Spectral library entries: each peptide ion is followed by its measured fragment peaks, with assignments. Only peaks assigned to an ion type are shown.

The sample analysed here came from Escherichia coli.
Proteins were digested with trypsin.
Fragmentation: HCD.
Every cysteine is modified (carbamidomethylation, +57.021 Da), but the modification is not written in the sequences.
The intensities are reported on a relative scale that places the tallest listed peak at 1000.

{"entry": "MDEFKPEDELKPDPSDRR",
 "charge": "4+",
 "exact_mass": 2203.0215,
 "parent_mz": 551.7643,
 "peaks": [[166.113, 150, "y2^2"], [175.119, 296, "y1"], [247.075, 122, "b2"], [315.669, 1000, "y5^2"], [331.220, 81, "y2"], [376.121, 84, "b3"], [421.712, 162, "y7^2"], [485.757, 73, "y8^2"], [518.594, 119, "y13^3"], [561.297, 76, "y14^3"], [597.826, 70, "y10-18^2"], [606.821, 74, "y10^2"], [630.332, 125, "y5"], [653.317, 87, "y16^3"], [664.340, 69, "y11^2"], [691.671, 140, "y17^3"], [768.372, 92, "y13-18^2"], [777.385, 666, "y13^2"], [787.860, 86, "b13^2"], [841.439, 73, "y14^2"]]}
Estimated confidence: high, 99%

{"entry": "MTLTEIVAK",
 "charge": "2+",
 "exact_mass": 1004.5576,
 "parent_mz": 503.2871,
 "peaks": [[171.113, 111, "int VA"], [187.144, 294, "int TL-28"], [197.129, 119, "int TL-18"], [200.140, 94, "y2-18"], [201.124, 98, "y2-17"], [205.101, 771, "a2"], [215.084, 360, "b2-18"], [215.139, 182, "int TL"], [218.150, 288, "y2"], [233.095, 480, "b2"], [316.187, 66, "int TLT"], [317.218, 303, "y3"], [326.172, 98, "int LTE-18"], [328.169, 156, "b3-18"], [344.182, 243, "int LTE"], [428.760, 73, "y8-18^2"], [430.304, 182, "y4"], [443.252, 139, "int TEIV"], [445.234, 119, "int TLTE"], [457.265, 160, "int LTEI"], [494.277, 114, "parent-18^2"], [559.348, 295, "y5"], [660.395, 986, "y6"], [755.465, 89, "y7-18"], [773.477, 1000, "y7"], [856.520, 83, "y8-18"], [874.525, 822, "y8"]]}
Estimated confidence: high, 99%

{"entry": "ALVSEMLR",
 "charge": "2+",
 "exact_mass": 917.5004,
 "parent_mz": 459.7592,
 "peaks": [[157.133, 769, "a2"], [159.113, 35, "int VS-28"], [175.119, 259, "y1"], [185.129, 438, "b2"], [187.108, 69, "int VS"], [217.082, 34, "int SE"], [245.130, 50, "int ML"], [261.091, 146, "int EM"], [288.203, 52, "y2"], [419.242, 112, "y3"], [548.287, 143, "y4"], [635.317, 1000, "y5"], [734.387, 945, "y6"]]}
Estimated confidence: high, 99%

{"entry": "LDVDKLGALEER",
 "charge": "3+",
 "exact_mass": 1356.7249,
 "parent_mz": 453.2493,
 "peaks": [[175.119, 289, "y1"], [201.123, 173, "a2"], [229.120, 137, "b2"], [304.162, 108, "y2"], [433.205, 122, "y3"], [456.280, 59, "int VDKL"], [458.269, 165, "y8^2"], [515.779, 220, "y9^2"], [565.316, 79, "y10^2"], [571.306, 82, "b5"], [617.330, 139, "y5"], [622.822, 311, "y11^2"], [674.348, 1000, "y6"], [787.432, 699, "y7"], [794.455, 52, "b8-18"], [915.532, 92, "y8"], [1030.553, 90, "y9"]]}
Estimated confidence: high, 99%